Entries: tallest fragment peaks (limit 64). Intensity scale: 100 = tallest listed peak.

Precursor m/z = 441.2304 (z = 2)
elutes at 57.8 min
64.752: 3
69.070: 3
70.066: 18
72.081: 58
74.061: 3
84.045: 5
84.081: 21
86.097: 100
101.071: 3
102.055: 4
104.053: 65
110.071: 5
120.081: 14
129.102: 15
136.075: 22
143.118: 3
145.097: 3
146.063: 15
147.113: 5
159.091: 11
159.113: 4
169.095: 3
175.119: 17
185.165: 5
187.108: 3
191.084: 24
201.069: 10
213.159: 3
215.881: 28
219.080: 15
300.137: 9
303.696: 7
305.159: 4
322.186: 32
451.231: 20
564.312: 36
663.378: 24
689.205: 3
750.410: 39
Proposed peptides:
1. MSVLEFR (prob. 99%)
Modifications: none; Theoretical neutral mass: 880.4477 Da; Cleavages seen: 6 of 6; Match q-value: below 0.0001; Source protein: lipoate--protein ligase (IGS65_008310, A0AAX1K295); Position in protein: 192-198; Order taken from the database: none
Identified fragments:
mz,ion
86.097,L/I immonium
104.053,M immonium
72.081,V immonium
750.410,y_6
564.312,y_4
322.186,y_2
663.378,y_5
191.084,a_2
451.231,y_3
175.119,y_1
219.080,b_2
120.081,F immonium
201.069,b_2-18
300.137,b_3-18
185.165,int(VL-28)
84.045,E-18 immonium
159.113,int(SV-28)
102.055,E immonium
305.159,y_2-17
213.159,int(VL)
187.108,int(SV)
169.095,int(SV-18)

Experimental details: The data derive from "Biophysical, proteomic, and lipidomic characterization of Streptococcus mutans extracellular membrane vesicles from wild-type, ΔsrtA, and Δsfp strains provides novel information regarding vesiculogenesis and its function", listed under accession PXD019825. The biological material was derived from Streptococcus mutans serotype C. The sample: material: cytoplasmic membrane; medium: Terleckyj defined medium; genotype: srtA deletion. Proteins were proteolysed with trypsin. Spectra were acquired on Q Exactive HF.